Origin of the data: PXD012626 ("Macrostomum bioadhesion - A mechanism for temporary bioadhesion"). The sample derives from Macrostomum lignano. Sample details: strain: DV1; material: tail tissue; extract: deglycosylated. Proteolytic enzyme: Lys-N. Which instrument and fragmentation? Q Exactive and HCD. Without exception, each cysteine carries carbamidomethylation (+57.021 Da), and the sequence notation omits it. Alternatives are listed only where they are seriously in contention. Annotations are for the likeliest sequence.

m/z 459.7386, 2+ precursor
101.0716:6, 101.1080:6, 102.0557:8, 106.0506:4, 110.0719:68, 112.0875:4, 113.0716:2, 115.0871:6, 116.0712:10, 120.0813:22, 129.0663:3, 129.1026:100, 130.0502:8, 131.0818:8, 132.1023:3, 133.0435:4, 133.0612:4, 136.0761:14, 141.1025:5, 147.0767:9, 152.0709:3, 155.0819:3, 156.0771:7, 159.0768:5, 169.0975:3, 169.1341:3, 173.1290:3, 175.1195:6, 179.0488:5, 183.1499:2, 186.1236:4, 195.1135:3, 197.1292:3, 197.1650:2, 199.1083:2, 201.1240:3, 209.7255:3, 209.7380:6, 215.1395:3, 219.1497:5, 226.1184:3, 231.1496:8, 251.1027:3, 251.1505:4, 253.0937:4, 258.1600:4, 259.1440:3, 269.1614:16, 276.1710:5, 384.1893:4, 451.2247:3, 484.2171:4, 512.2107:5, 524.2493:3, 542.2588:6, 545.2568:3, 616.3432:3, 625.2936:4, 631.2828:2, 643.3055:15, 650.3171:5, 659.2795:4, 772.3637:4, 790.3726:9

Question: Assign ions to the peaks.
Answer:
132.1023	y1 +L
269.1614	y2 +H
384.1893	y3 +D
542.2588	y5 +GT
643.3055	y6 +T
790.3726	y7 +F
276.1710	b2 +KF
650.3171	b6
251.1505	y2-H2O
524.2493	y5-H2O
625.2936	y6-H2O
772.3637	y7-H2O
258.1600	b2-H2O
259.1440	b2-NH3
101.1080	a1
451.2247	prec-NH3²⁺
110.0719	immonium H
120.0813	immonium F

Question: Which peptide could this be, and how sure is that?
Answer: KFTGTDHL
Estimated probability: 0.99
Lower-ranked matches: -

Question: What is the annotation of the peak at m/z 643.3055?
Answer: mz=643.3055; ion=y6; description=the last 6 residues (TGTDHL), charge 1+

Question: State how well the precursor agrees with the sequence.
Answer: The calculated m/z equals 459.7376; accordingly, the error equals +2.1 ppm.

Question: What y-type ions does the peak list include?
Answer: y1, y2, y3, y5, y6 and y7.

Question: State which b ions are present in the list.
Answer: b2 and b6.